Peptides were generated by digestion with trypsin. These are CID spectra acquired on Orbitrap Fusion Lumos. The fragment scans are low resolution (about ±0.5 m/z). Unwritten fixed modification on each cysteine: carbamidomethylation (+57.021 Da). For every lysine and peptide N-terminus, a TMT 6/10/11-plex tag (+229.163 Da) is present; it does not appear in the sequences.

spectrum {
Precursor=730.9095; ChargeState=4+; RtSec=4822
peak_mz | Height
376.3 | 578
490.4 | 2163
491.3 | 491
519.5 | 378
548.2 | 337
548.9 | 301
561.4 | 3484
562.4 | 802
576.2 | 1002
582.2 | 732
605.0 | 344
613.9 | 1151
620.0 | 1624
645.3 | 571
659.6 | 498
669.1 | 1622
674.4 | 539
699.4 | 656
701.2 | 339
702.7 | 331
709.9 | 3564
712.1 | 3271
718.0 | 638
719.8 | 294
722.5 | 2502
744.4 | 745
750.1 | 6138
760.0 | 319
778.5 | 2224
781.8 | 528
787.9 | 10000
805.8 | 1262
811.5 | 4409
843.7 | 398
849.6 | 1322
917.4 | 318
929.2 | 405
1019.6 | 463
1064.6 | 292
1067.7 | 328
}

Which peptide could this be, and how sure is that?
- DGAGDVAFVKHSTIFENLANK | very high

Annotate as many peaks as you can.
376.3 (y1 +K) | 490.4 (y2 +N) | 561.4 (y3 +A) | 917.4 (y6 +ENL) | 1064.6 (y7 +F) | 645.3 (b5) | 744.4 (b6 +V) | 709.9 (b10++) | 778.5 (b11++ +H) | 929.2 (b14++ +STI) | 620.0 (b14+++) | 669.1 (b15+++ +F) | 712.1 (b16+++ +E) | 750.1 (b17+++ +N) | 787.9 (b18+++ +L) | 811.5 (b19+++ +A) | 491.3 (y2 M+1) | 562.4 (y3 M+1)

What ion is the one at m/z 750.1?
mz=750.1; ion=b17+++; description=the first 17 residues (DGAGDVAFVKHSTIFEN), charge 3+

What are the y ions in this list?
y1, y2, y3, y6 and y7.